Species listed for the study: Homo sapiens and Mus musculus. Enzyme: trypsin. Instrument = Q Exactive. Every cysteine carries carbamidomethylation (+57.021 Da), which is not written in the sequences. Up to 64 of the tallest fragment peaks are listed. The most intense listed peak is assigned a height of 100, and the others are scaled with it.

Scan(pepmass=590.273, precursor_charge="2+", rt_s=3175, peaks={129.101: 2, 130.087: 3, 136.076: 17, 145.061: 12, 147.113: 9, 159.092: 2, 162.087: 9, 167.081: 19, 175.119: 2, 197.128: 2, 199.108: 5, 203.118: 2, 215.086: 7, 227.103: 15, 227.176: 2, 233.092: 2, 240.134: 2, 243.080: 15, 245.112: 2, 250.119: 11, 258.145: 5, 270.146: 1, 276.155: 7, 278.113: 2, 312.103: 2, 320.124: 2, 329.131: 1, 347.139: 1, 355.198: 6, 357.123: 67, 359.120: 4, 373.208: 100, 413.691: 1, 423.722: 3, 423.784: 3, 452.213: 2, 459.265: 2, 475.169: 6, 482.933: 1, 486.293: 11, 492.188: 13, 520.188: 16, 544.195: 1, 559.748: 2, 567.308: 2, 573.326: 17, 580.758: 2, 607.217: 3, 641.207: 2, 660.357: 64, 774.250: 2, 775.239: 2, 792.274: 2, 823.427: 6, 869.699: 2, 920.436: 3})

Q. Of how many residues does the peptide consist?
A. A total of 10 residues.

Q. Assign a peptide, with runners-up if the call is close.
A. [Gln->pyro-Glu]-QMNYSSLPEK 99%

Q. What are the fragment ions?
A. 129.101 y1-H2O, 130.087 y1-NH3, 136.076 imm Y, 147.113 y1, 199.108 int(PE-CO), 215.086 a2, 227.103 int(PE), 243.080 b2, 250.119 int(NY-CO), 258.145 y2-H2O, 276.155 y2, 278.113 int(NY), 329.131 a3, 355.198 y3-H2O, 357.123 b3, 373.208 y3, 486.293 y4, 520.188 b4, 573.326 y5, 607.217 b5, 660.357 y6, 823.427 y7, 920.436 y8-NH3

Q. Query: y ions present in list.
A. y1, y2, y3, y4, y5, y6 and y7.

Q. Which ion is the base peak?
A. For m/z 373.208, the assignment is y3: the last 3 residues (PEK), charge 1+.

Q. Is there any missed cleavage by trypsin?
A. Count: 0.